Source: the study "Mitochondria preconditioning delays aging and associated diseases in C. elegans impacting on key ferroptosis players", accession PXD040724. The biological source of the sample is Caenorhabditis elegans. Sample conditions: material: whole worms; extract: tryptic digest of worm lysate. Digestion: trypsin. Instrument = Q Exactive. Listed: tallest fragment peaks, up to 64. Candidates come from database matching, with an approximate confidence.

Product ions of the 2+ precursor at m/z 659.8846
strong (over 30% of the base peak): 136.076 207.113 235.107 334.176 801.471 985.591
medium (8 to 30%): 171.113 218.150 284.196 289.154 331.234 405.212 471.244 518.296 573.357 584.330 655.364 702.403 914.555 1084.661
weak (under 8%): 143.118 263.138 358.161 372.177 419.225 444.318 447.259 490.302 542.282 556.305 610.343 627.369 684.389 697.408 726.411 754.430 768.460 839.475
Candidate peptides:
* AYVALVEELIAK (prob. 99%)
Formula: C62H103N13O18
Theoretical neutral mass: 1317.7544 Da
Backbone bonds with an ion: 9 of 11
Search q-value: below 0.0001
Source protein: Acyl-CoA-binding protein homolog 1 (acbp-1, O01805)
Taxon: Caenorhabditis elegans
Observed mass: 1317.755 Da
Stretches of unproven order: A1-Y2, A11-K12
Peak labels: 136.076 (Y immonium); 143.118 (int(VA-28)); 171.113 (int(VA)); 207.113 (a2); 218.150 (y2); 235.107 (b2); 263.138 (int(YV)); 284.196 (int(VAL)); 331.234 (y3); 334.176 (b3); 358.161 (int(VEE)); 372.177 (int(EEL)); 405.212 (b4); 444.318 (y4); 447.259 (int(YVAL)); 471.244 (int(LVEE)); 490.302 (a5); 518.296 (b5); 573.357 (y5); 684.389 (y6-18); 702.403 (y6); 801.471 (y7); 914.555 (y8); 985.591 (y9); 1084.661 (y10)